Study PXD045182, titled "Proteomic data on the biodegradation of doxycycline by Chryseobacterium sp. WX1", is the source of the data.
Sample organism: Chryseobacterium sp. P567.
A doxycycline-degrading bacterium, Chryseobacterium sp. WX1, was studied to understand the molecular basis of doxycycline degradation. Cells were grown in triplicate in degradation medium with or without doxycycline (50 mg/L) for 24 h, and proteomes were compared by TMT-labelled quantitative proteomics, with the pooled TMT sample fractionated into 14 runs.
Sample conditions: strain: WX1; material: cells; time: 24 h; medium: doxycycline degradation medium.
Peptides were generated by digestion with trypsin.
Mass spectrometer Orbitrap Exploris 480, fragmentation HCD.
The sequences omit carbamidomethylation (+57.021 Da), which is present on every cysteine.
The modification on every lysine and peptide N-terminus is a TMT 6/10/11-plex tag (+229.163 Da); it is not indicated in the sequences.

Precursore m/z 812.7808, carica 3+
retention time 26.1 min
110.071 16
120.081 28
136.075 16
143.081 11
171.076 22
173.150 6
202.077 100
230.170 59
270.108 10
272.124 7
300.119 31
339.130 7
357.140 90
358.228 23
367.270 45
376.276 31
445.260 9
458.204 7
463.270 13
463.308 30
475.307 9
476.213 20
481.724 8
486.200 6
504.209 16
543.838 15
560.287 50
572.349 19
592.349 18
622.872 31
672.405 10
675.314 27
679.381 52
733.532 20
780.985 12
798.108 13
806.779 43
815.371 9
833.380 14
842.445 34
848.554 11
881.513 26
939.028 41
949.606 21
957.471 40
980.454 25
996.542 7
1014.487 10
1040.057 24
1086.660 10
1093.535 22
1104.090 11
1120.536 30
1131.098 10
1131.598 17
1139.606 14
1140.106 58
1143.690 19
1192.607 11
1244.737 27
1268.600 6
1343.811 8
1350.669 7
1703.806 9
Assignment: QSN[+0.9840]DGTFLVTGHTDKK
Probability: 99%
Runners-up: nothing close
Matched intensity: 50%; Bond coverage: 14 of 15; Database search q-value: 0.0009; Protein match: OmpA family protein (EU348_11990, A0A411DNB2); Location: 385-400; Observed mass: 2435.321 Da; Order not shown by the fragments: G5-T6
Marked peaks:
110.07  imm(H)
120.08  imm(F)
230.17  whole tag
358.23  b1
367.27  y2(2+)
376.28  y1
445.26  b2
475.31  y4(2+)
543.84  y5(2+)
560.29  b3
572.35  y6(2+)
622.87  y7(2+)
672.41  y8(2+)
675.31  b4
733.53  y2
806.78  precursor-18(3+)
815.37  b6-18
833.38  b6
848.55  y3
881.51  y12(2+)
939.03  y13(2+)
949.61  y4
980.45  b7
996.54  y14(2+)
1040.06  y15(2+)
1086.66  y5
1093.54  b8
1143.69  y6
1192.61  b9
1244.74  y7
1343.81  y8
1350.67  b11
1703.81  b14